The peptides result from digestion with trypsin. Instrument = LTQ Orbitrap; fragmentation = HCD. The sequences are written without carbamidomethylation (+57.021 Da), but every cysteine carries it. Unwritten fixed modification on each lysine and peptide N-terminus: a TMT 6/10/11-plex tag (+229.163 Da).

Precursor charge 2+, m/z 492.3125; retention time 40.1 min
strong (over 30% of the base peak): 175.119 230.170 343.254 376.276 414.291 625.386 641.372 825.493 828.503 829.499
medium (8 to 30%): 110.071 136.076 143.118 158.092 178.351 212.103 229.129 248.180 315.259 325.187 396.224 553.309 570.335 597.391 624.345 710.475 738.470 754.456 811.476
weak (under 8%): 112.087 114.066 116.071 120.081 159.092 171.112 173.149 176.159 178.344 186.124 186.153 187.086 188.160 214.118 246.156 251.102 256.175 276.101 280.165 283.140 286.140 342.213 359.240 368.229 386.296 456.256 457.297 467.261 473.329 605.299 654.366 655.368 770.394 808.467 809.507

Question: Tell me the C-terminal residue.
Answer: That is arginine (R).

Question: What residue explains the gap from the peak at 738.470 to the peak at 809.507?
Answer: The distance between the peaks is 71.037, which fits the residue mass of alanine (A), 71.037.

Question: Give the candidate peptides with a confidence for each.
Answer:
#1 IAPNLAR, 95%

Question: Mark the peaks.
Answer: y_1 175.119, y_2 246.156, y_3 359.240, y_5 570.335, y_6 641.372, b_1 343.254, b_2 414.291, b_4 625.386, b_5 738.470, b_6 809.507, y_1-NH3 158.092, y_2-NH3 229.129, y_3-NH3 342.213, y_4-NH3 456.256, y_5-NH3 553.309, y_6-NH3 624.345, a_1 315.259, a_2 386.296, a_4 597.391, a_5 710.475, PN internal 212.103, APN internal 283.140, PNL internal 325.187, APNL internal 396.224, imm. R-NH3 112.087, whole tag 230.170